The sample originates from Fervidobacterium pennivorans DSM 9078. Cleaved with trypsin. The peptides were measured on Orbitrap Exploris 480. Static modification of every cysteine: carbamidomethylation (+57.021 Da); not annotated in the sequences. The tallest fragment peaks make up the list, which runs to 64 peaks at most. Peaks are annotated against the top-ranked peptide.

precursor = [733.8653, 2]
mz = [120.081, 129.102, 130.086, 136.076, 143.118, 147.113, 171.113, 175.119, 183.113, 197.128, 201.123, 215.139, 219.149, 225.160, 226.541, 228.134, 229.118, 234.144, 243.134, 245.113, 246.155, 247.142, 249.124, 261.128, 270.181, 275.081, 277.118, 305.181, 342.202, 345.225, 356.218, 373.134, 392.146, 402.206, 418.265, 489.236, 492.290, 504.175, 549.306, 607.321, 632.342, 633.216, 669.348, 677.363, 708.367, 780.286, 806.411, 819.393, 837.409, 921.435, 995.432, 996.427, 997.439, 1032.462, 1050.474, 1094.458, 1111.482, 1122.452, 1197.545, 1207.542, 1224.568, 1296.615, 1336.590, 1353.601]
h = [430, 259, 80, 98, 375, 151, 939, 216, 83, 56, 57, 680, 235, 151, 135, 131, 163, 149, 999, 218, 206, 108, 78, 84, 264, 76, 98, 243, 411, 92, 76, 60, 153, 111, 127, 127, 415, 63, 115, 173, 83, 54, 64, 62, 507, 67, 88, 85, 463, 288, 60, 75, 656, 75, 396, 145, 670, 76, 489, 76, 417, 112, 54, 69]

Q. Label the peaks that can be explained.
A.
ion	m/z
y1	147.113
y2	234.144
y3	305.181
y4	418.265
y5	549.306
y6	677.363
y7	806.411
y8	921.435
y9	1050.474
y10	1197.545
y11	1296.615
b2	171.113
b3	270.181
y1-H2O	129.102
y1-NH3	130.086
y9-H2O	1032.462
a2	143.118
internal DEQ	373.134
internal FED	392.146
internal DEQM	504.175
imm(F)	120.081

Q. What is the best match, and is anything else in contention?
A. VAVFEDEQMIASK
Chance of being right: 99%

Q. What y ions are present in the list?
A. y1, y2, y3, y4, y5, y6, y7, y8, y9, y10 and y11.